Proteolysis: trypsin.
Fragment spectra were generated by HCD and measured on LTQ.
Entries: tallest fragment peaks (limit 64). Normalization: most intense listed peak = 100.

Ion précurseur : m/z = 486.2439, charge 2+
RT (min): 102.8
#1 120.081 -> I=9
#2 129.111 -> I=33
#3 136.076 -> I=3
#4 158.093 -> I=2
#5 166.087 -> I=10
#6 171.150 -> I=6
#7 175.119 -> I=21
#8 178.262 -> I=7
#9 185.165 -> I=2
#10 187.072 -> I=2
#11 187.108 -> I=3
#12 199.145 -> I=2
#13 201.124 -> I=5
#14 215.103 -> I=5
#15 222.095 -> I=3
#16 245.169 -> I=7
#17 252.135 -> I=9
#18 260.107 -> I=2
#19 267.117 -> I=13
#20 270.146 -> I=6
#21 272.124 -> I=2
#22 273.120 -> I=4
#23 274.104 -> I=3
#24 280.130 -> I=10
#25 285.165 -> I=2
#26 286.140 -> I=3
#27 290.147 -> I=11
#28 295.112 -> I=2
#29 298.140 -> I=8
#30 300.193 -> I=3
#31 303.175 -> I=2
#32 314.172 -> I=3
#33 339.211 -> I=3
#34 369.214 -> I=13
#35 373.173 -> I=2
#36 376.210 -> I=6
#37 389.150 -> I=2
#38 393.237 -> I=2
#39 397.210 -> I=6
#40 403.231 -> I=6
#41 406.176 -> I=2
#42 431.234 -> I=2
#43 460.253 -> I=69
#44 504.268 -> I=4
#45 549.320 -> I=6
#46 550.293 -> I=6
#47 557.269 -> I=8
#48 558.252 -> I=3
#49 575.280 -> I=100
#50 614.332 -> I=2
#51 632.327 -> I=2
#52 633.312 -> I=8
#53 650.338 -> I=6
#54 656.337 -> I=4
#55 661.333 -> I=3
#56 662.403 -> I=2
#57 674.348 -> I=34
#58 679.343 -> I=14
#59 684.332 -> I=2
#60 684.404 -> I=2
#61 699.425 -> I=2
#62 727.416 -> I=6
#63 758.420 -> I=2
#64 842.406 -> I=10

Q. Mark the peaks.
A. 158.093: y1-NH3+, 171.150: int(VV-CO), 175.119: y1+, 187.108: int(SV), 199.145: int(VV), 215.103: int(VD), 270.146: a3+, 272.124: int(VDG), 273.120: y2-NH3+, 280.130: b3-H2O+, 286.140: int(DGL), 290.147: y2+, 298.140: b3+, 314.172: int(VVD), 369.214: a4+, 397.210: b4+, 403.231: y3+, 460.253: y4+, 557.269: y5-H2O+, 558.252: y5-NH3+, 575.280: y5+, 656.337: y6-H2O+, 674.348: y6+

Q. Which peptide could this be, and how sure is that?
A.
1. (pyro)-QSVVDGLDR, 99%